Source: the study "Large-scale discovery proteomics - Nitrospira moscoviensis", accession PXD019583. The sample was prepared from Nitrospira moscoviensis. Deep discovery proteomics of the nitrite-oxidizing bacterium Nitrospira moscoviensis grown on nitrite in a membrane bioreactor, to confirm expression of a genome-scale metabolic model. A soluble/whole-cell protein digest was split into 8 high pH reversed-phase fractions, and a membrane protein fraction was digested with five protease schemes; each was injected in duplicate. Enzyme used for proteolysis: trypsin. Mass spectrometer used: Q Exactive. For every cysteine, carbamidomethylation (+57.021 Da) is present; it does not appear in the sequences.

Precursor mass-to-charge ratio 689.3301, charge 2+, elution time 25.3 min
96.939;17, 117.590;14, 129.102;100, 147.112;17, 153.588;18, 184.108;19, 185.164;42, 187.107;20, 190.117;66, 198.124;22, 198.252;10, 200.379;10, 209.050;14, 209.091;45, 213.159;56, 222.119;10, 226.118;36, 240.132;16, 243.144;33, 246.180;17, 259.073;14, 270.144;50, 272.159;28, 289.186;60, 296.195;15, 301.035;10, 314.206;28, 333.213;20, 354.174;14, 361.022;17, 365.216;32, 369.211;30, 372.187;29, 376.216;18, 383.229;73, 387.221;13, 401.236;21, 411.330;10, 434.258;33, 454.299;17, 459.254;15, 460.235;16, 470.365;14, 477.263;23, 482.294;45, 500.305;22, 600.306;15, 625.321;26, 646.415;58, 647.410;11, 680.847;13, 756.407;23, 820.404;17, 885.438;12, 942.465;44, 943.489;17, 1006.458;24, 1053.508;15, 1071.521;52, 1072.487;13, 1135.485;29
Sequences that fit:
1. NKEGEWVVM(ox)NR - 90%
Precursor error: -3.7 ppm
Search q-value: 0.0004
Source protein: DNA-directed RNA polymerase subunit beta' (rpoC, A0A0K2G9J9)
Position in protein: 962-972
Species: Nitrospira moscoviensis
Measured neutral mass: 1376.646 Da
Labelled peaks: 226.118 (b2-NH3), 243.144 (b2), 354.174 (b3-H2O), 372.187 (b3), 756.407 (y6-CH4SO), 820.404 (y6), 942.465 (b8), 1071.521 (y9-CH4SO), 1072.487 (b9-NH3)